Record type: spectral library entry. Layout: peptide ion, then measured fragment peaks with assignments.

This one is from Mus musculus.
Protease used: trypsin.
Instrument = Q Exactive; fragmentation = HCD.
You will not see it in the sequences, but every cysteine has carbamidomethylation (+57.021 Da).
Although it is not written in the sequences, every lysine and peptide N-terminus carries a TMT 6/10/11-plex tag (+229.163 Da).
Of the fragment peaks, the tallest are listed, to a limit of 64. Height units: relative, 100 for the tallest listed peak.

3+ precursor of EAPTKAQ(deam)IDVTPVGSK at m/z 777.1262
* 110.072 -> 8
* 136.076 -> 3
* 158.136 -> 3
* 169.134 -> 12 (internal PV-CO)
* 173.150 -> 3
* 175.119 -> 6
* 176.160 -> 5
* 186.153 -> 7
* 188.160 -> 6
* 197.129 -> 3 (internal PV)
* 201.124 -> 2 (internal VT)
* 230.171 -> 72 (whole tag)
* 248.182 -> 2
* 313.244 -> 2
* 331.218 -> 16 (a1)
* 358.730 -> 3 (y5++)
* 359.213 -> 32 (b1)
* 376.276 -> 28 (y1)
* 402.256 -> 8 (a2)
* 430.251 -> 25 (b2)
* 463.308 -> 11 (y2)
* 472.796 -> 2
* 479.312 -> 6
* 493.309 -> 9 (b5++)
* 514.829 -> 3
* 520.331 -> 42 (y3)
* 528.829 -> 3 (b6++)
* 529.327 -> 6
* 556.365 -> 2 (internal PTK)
* 559.327 -> 3
* 579.350 -> 11
* 593.349 -> 37 (b7++)
* 619.399 -> 11 (y4)
* 635.893 -> 3
* 649.895 -> 9 (b8++)
* 706.903 -> 7
* 707.404 -> 100 (b9++)
* 716.393 -> 2
* 716.452 -> 52 (y5)
* 756.445 -> 6 (internal PTKAQ(deam))
* 756.937 -> 8 (b10++)
* 757.441 -> 11 (b10++ 13C)
* 771.785 -> 3
* 773.475 -> 5
* 785.952 -> 6
* 798.456 -> 9 (b11-H2O++)
* 799.480 -> 2
* 807.462 -> 10 (b11++)
* 817.501 -> 11 (y6)
* 916.565 -> 11 (y7)
* 951.563 -> 3
* 984.559 -> 6
* 1031.594 -> 9 (y8)
* 1042.092 -> 2
* 1055.594 -> 2
* 1086.118 -> 2
* 1086.622 -> 5
* 1144.672 -> 3 (y9)
* 1185.680 -> 3 (b7)
* 1255.677 -> 3
* 1258.678 -> 3
* 1398.694 -> 3
* 1413.809 -> 3 (b9)
* 1414.794 -> 3
Confidence in the match: 0.98

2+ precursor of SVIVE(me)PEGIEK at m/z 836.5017
* 101.072 -> 3
* 110.072 -> 21
* 116.071 -> 2
* 119.049 -> 2
* 120.081 -> 6
* 124.087 -> 4
* 136.076 -> 3
* 158.093 -> 3
* 169.097 -> 2
* 173.150 -> 2
* 175.119 -> 8
* 175.157 -> 6
* 181.061 -> 2
* 182.710 -> 2
* 186.153 -> 3
* 188.160 -> 4
* 195.076 -> 2
* 213.160 -> 2 (internal VI)
* 215.139 -> 2
* 229.167 -> 2
* 230.171 -> 100 (whole tag)
* 248.181 -> 8
* 284.087 -> 2
* 284.125 -> 3 (internal PEG)
* 287.191 -> 2
* 288.204 -> 3
* 289.208 -> 6 (a1)
* 313.244 -> 3
* 317.203 -> 30 (b1)
* 376.276 -> 43 (y1)
* 386.259 -> 2
* 388.275 -> 13 (a2)
* 398.261 -> 3 (b2-H2O)
* 413.129 -> 2
* 416.271 -> 39 (b2)
* 446.742 -> 2
* 463.309 -> 21
* 473.330 -> 8
* 482.779 -> 3
* 489.362 -> 7
* 501.360 -> 7 (a3)
* 505.319 -> 13 (y2)
* 529.355 -> 44 (b3)
* 562.377 -> 8
* 587.373 -> 2
* 600.427 -> 3 (a4)
* 628.423 -> 29 (b4)
* 643.237 -> 7
* 653.369 -> 3
* 653.710 -> 5
* 675.424 -> 10 (y4)
* 755.409 -> 3
* 771.480 -> 13 (b5)
* 779.925 -> 2
* 780.874 -> 8
* 795.431 -> 2
* 804.468 -> 2 (y5)
* 830.479 -> 2
* 901.517 -> 22 (y6)
* 902.446 -> 2
* 1044.588 -> 2 (y7)
* 1104.389 -> 2
* 1143.641 -> 2 (y8)
* 1502.597 -> 2
Confidence in the match: 0.90

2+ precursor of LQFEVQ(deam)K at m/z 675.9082
* 102.055 -> 2 (immonium E)
* 110.072 -> 8
* 120.081 -> 5 (immonium F)
* 173.150 -> 4
* 175.119 -> 11
* 175.157 -> 3
* 176.160 -> 6
* 186.153 -> 5
* 188.160 -> 7
* 190.050 -> 3
* 191.045 -> 2
* 205.061 -> 4
* 223.072 -> 3
* 229.167 -> 2
* 230.171 -> 100 (whole tag)
* 231.113 -> 2
* 248.181 -> 2
* 265.082 -> 2
* 276.166 -> 4
* 303.223 -> 2
* 315.260 -> 19 (a1)
* 318.145 -> 6
* 331.219 -> 9
* 336.155 -> 7
* 343.255 -> 28 (b1)
* 360.281 -> 3
* 376.276 -> 29 (y1)
* 388.150 -> 2
* 405.179 -> 2 (internal QFE)
* 413.226 -> 14
* 443.319 -> 7 (a2)
* 450.292 -> 4
* 460.277 -> 4
* 471.314 -> 26 (b2)
* 478.287 -> 28
* 487.309 -> 3 (y2-H2O)
* 505.319 -> 15 (y2)
* 528.250 -> 3
* 563.377 -> 8
* 590.388 -> 6 (a3)
* 591.371 -> 35
* 604.387 -> 13 (y3)
* 618.382 -> 8 (b3)
* 657.295 -> 3
* 704.455 -> 11
* 715.420 -> 2 (y4-H2O)
* 719.429 -> 5 (a4)
* 733.428 -> 7 (y4)
* 747.425 -> 21 (b4)
* 786.337 -> 2
* 818.498 -> 2 (a5)
* 846.494 -> 9 (b5)
* 880.496 -> 10 (y5)
* 900.386 -> 4
* 975.538 -> 6 (b6)
* 990.546 -> 4 (y6-H2O)
* 991.535 -> 5 (y6-NH3)
* 993.546 -> 3
* 1008.559 -> 7 (y6)
* 1121.646 -> 4
* 1176.660 -> 2
* 1192.679 -> 5
* 1193.679 -> 11
* 1195.688 -> 12
Confidence in the match: 0.99

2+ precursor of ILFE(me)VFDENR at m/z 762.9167
* 101.072 -> 2
* 102.056 -> 3 (immonium E)
* 110.072 -> 5
* 112.087 -> 4 (immonium R-NH3)
* 115.087 -> 3
* 116.071 -> 6
* 120.081 -> 26 (immonium F)
* 136.076 -> 4
* 158.093 -> 7 (y1-NH3)
* 173.150 -> 3
* 175.119 -> 25 (y1)
* 175.157 -> 3
* 176.160 -> 3
* 183.150 -> 3
* 186.153 -> 4
* 188.160 -> 8
* 212.103 -> 3
* 213.087 -> 3
* 226.083 -> 3
* 228.135 -> 6
* 230.171 -> 100 (whole tag)
* 238.083 -> 3
* 245.077 -> 4 (internal DE)
* 255.109 -> 5
* 258.108 -> 5
* 263.103 -> 4 (internal FD)
* 272.136 -> 16 (y2-NH3)
* 289.162 -> 32 (y2)
* 291.135 -> 4 (internal FE(me))
* 315.260 -> 26 (a1)
* 342.271 -> 4
* 343.255 -> 38 (b1)
* 357.178 -> 3
* 366.141 -> 3
* 376.219 -> 3
* 376.276 -> 15
* 383.168 -> 3
* 400.194 -> 5 (y3-H2O)
* 401.177 -> 6 (y3-NH3)
* 404.219 -> 5 (internal LFE(me))
* 418.205 -> 30 (y3)
* 428.345 -> 4 (a2)
* 447.313 -> 6
* 456.339 -> 25 (b2)
* 472.300 -> 4
* 543.335 -> 3
* 575.414 -> 3 (a3)
* 594.383 -> 6
* 603.408 -> 24 (b3)
* 614.372 -> 3
* 718.473 -> 3 (a4)
* 720.438 -> 9
* 746.467 -> 22 (b4)
* 779.368 -> 3 (y6)
* 810.457 -> 2
* 817.539 -> 2 (a5)
* 845.536 -> 9 (b5)
* 922.430 -> 4 (y7)
* 1069.497 -> 9 (y8)
* 1107.633 -> 5 (b7)
* 1182.579 -> 7 (y9)
* 1366.702 -> 2
* 1367.696 -> 7
* 1368.705 -> 7
Confidence in the match: 0.85